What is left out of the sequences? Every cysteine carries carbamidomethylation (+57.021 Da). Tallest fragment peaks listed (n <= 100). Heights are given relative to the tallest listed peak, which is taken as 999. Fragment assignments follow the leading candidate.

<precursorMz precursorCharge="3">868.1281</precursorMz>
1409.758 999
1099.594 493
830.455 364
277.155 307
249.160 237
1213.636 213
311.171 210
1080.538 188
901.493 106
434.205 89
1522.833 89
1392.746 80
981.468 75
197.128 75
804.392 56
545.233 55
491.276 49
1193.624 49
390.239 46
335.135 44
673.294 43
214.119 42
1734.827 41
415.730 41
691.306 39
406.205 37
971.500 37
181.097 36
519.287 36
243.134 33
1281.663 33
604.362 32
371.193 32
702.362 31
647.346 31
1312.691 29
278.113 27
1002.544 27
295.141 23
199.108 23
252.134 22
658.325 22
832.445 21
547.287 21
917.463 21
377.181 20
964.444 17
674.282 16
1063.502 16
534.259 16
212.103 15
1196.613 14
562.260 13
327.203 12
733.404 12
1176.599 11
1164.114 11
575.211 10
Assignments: y4 491.28, y5 +I 604.36, y6 +E 733.40, y7 +P 830.46, y7(2+) 415.73, y8 +A 901.49, y9 +T 1002.54, y10 +P 1099.59, y11 +N 1213.64, y13 +PV 1409.76, y14 +I 1522.83, b2 +YL 277.16, b3 +I 390.24, b4 +E 519.29, b5 +Q 647.35, b8 +GYN 981.47, b9 +V 1080.54, b10 +I 1193.62, y11-NH3 1196.61, b8-NH3 964.44, b9-NH3 1063.50, b10-NH3 1176.60, a2 249.16, internal PT-H2O 181.10, internal PV 197.13, internal PT 199.11, internal NP 212.10, internal NV 214.12, internal IE 243.13, internal YN 278.11, internal PVN 311.17, internal NVI 327.20, internal GYN 335.14, internal IEQ 371.19, internal YNV 377.18, internal GYNV 434.21
Potential peptides:
1. YLIEQGYNVIPVNPTAPEIMGRK | 99%
Mods: none
Chemical formula: C118H188N30O34S
Calculated monoisotopic mass: 2601.3625 Da
Error: -0.0 ppm
Share of listed intensity explained: 86%
Cleavages seen: 15 of 22
From protein: Putative CoA-binding domain protein (NVIE_006260, A0A060HHM6)
Neutral mass: 2601.362 Da

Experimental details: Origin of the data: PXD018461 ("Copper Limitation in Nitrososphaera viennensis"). The sample was sourced from Nitrososphaera viennensis EN76. Experimental condition: strain: EN76; material: cells; treatment: copper limitation (TETA chelator); time: 13 days; extract: TRIzol protein extract. Digestion was done with trypsin. What were the spectra measured on? Q Exactive Plus. Multiply charged fragments may be listed at their singly charged m/z, since the data were charge-deconvoluted.